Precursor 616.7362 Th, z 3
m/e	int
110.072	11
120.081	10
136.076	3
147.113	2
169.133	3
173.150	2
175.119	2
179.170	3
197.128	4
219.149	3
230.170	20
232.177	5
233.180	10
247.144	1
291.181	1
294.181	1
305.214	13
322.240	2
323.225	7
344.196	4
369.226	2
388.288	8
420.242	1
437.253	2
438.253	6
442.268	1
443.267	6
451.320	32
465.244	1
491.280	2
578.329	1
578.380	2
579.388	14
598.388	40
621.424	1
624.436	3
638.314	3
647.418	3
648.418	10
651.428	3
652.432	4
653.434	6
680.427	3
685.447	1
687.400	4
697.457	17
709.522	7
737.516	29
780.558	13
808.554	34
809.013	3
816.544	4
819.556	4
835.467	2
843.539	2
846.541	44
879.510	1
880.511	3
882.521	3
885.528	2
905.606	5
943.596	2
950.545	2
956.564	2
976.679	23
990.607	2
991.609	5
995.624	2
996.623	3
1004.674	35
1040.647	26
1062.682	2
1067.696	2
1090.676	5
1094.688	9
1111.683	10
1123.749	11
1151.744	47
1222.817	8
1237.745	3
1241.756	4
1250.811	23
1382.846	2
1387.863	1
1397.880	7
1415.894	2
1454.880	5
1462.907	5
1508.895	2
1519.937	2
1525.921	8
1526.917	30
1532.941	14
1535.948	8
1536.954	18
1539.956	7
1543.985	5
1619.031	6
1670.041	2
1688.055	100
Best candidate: [+304.2071]-K[+304.2071]APVFVFK[+304.2071] (99%)
Theoretical neutral mass: 1847.1855 Da
Precursor mass error: +0.7 ppm
Matched intensity: 46%
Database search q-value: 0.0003
Protein match: Myotilin isoform X1 (MYOT, A0A9F2NW81)
Protein positions: 366-373
Organism: Python bivittatus
Observed mass: 1847.187 Da
Assignments:
451.32	y(1) +K[+304.2071]
598.39	y(2) +F
697.46	y(3) +V
943.60	y(5) +VF
1040.65	y(6) +P
1111.68	y(7) +A
737.52	b(1) +[+304.2071]-K[+304.2071]
808.55	b(2) +A
905.61	b(3) +P
1004.67	b(4) +V
1151.74	b(5) +F
1250.81	b(6) +V
1397.88	b(7) +F
291.18	y(2)-NH3^2
680.43	y(3)-NH3
709.52	a(1)
780.56	a(2)
976.68	a(4)
1123.75	a(5)
1222.82	a(6)
344.20	int(PVF)
443.27	int(PVFV)
120.08	F immonium
305.21	tag ion

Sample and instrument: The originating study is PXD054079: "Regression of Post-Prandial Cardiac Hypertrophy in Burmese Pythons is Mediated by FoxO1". Sample origin: Python bivittatus. Sample conditions: material: heart ventricle tissue; mixed: pooled feeding timepoints (TMT multiplex). Enzyme: trypsin. For these measurements the instrument was Q Exactive HF-X. The software merged each recognised isotope cluster into one peak at charge 1.